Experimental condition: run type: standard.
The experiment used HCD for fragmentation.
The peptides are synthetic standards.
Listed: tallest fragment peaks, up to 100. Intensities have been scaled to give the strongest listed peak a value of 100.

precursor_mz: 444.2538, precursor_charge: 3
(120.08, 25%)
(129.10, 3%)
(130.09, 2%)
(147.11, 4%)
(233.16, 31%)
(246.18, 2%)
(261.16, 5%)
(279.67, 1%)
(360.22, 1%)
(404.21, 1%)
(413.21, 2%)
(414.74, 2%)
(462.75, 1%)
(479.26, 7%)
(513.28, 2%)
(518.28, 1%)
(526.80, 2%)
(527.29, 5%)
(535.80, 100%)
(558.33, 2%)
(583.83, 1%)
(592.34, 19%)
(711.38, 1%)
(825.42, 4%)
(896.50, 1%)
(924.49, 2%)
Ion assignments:
120.08  immonium F
129.10  y1-H2O
130.09  y1-NH3
147.11  y1
233.16  a2
246.18  y2
261.16  b2
279.67  y5(2+)
360.22  y3
414.74  y7(2+)
479.26  y8(2+)
513.28  internal-LERN
526.80  y9-H2O(2+)
527.29  y9-NH3(2+)
535.80  y9(2+)
558.33  y5
583.83  y10-NH3(2+)
592.34  y10(2+)
Peptide call: FILERNPTNVK [almost certain]
Formula: C60H99N17O17 | Monoisotopic mass: 1329.7405 Da | Matched intensity: 94% | Residues the ladder does not order: R5-N6, P7-T8